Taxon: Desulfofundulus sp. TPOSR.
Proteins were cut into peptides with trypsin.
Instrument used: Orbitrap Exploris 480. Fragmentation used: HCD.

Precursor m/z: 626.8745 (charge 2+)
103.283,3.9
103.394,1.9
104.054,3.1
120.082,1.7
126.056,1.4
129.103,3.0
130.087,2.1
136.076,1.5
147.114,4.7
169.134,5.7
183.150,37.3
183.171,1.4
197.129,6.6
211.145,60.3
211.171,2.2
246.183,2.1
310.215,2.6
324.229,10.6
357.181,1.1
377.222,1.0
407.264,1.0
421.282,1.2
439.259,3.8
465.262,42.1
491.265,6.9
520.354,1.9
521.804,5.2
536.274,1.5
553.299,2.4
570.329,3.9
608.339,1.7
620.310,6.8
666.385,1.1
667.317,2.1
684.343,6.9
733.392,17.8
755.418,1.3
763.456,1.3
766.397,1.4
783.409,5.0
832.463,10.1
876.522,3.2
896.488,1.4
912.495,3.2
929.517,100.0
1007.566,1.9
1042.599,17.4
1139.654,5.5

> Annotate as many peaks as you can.
147.114: y1 | 246.183: y2 | 377.222: y3 | 491.265: y4 | 620.310: y5 | 733.392: y6 | 832.463: y7 | 929.517: y8 | 465.262: y8²⁺ | 1042.599: y9 | 521.804: y9²⁺ | 1139.654: y10 | 570.329: y10²⁺ | 211.145: b2 | 324.229: b3 | 421.282: b4 | 520.354: b5 | 876.522: b8 | 1007.566: b9 | 129.103: y1-H2O | 130.087: y1-NH3 | 912.495: y8-NH3 | 183.150: a2 | 169.134: PV-CO internal | 197.129: PV internal | 310.215: LPV internal | 357.181: IEN internal | 407.264: PLPV internal | 439.259: PVIE internal | 553.299: PVIEN internal | 684.343: PVIENM internal | 104.054: M immonium

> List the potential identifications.
LPLPVIENMVK - 0.99

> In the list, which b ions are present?
b2, b3, b4, b5, b8 and b9.

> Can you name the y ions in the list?
y1, y2, y3, y4, y5, y6, y7, y8, y9 and y10.

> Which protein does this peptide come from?
DNA integrity scanning protein DisA (disA, A0A1M6MKQ6, Desulfofundulus thermosubterraneus), residues 295 to 305.